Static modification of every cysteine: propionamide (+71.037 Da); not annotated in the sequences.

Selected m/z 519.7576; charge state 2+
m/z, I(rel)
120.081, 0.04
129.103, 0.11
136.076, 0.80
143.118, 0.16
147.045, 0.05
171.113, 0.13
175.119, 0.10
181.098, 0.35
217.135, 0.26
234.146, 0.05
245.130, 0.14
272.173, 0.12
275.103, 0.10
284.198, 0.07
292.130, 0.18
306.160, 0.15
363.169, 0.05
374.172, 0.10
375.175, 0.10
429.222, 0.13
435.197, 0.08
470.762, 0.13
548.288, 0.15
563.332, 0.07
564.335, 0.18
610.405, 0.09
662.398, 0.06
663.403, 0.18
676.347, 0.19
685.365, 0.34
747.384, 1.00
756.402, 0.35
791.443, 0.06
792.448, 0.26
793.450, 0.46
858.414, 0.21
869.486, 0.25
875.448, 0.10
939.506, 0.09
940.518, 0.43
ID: YQAQIEMR (99%)
Chemical formula: C44H71N13O14S
Calculated monoisotopic mass: 1037.4964 Da
Intensity explained: 40%
Neutral mass: 1037.501 Da
Order not shown by the fragments: I5-E6
Assignments:
| m/z | ion |
|---|---|
| 136.076 | imm. Y |
| 175.119 | y1 |
| 275.103 | b2-NH3 |
| 292.130 | b2 |
| 306.160 | y2 |
| 363.169 | b3 |
| 429.222 | y7-H2O²⁺ |
| 548.288 | y4 |
| 676.347 | y5 |
| 747.384 | y6 |
| 858.414 | y7-NH3 |
| 875.448 | y7 |
Likely co-fragmented peptide: PFEVYKPR, 2+, precursor 518.29. Ions: b2 245.130, y2 272.173, b3 374.172, y4 563.332, y5 662.398, y6 791.443

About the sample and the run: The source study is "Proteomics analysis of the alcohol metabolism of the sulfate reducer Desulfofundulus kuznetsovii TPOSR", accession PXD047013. Source organism: Desulfofundulus sp. TPOSR. Sample details: strain: TPOSR (DSM 110707); genome: GCF_011393055.1; material: cells; treatment: lactate (20 mM) as electron donor; time: mid-exponential phase. The digestion used trypsin. Fragmentation by HCD; spectra measured on Orbitrap Exploris 480.